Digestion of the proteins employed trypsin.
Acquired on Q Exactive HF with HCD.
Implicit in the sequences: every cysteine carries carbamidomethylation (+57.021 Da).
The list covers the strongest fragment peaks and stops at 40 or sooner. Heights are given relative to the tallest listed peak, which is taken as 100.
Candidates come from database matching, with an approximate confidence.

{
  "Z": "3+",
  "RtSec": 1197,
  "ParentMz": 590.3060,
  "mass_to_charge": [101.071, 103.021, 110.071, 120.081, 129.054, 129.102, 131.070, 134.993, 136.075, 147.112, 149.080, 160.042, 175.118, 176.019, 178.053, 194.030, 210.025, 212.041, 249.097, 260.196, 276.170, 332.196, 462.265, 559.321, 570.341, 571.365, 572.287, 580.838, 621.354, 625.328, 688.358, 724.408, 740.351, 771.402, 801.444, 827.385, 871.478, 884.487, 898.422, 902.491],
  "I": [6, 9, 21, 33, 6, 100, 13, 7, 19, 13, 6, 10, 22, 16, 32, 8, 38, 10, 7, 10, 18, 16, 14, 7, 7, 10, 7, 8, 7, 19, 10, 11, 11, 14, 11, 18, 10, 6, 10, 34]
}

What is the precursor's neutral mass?
Neutral mass: 1767.896 Da; formula: (m/z − 1.00728) × 3.

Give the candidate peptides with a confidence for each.
ATLRQPGFASDYSISR - high, 99%

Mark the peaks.
immonium F 120.081, y1 175.118, y5 625.328, immonium Y 136.075, y7 827.385, y4 462.265, y6 740.351, b7 724.408, y8 898.422, b8 871.478, b5 570.341, immonium Q 101.071